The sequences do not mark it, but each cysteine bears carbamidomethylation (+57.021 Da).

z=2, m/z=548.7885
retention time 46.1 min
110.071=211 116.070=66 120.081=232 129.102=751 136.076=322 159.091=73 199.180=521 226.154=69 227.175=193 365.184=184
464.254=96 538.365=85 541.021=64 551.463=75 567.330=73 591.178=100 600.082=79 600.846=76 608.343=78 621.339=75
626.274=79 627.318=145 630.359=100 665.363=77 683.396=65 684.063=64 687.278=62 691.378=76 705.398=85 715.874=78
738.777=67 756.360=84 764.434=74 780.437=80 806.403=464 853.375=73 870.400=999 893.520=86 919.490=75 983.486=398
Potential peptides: {"ILNEYVAM(+15.99)K": "near certain, 99%"}
Elemental formula: C49H81N11O15S; Calculated mass: 1095.5634 Da; Precursor error: -0.9 ppm; Intensity explained: 65%; Bond coverage: 6 of 8; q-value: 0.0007; Protein match: Protein NPAT (NPAT, Q14207); Residues the ladder does not order: A7-K9
Assigned peaks:
110.071=211[unassigned] 116.070=66[unassigned] 120.081=232[unassigned] 129.102=751[y1-H2O] 136.076=322[Imm-Y] 159.091=73[unassigned] 199.180=521[a2] 226.154=69[unassigned] 227.175=193[b2] 365.184=184[y3]
464.254=96[y4] 538.365=85[unassigned] 541.021=64[unassigned] 551.463=75[unassigned] 567.330=73[unassigned] 591.178=100[unassigned] 600.082=79[unassigned] 600.846=76[unassigned] 608.343=78[unassigned] 621.339=75[unassigned]
626.274=79[unassigned] 627.318=145[y5] 630.359=100[unassigned] 665.363=77[unassigned] 683.396=65[unassigned] 684.063=64[unassigned] 687.278=62[unassigned] 691.378=76[unassigned] 705.398=85[unassigned] 715.874=78[unassigned]
738.777=67[unassigned] 756.360=84[y6] 764.434=74[unassigned] 780.437=80[unassigned] 806.403=464[y7-CH4SO] 853.375=73[y7-NH3] 870.400=999[y7] 893.520=86[unassigned] 919.490=75[y8-CH4SO] 983.486=398[y8]

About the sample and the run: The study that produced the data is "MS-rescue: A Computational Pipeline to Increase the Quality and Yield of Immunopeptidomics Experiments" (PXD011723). Source species: Homo sapiens. No protease step here; the peptides were measured undigested. Acquisition instrument: Orbitrap Fusion Lumos.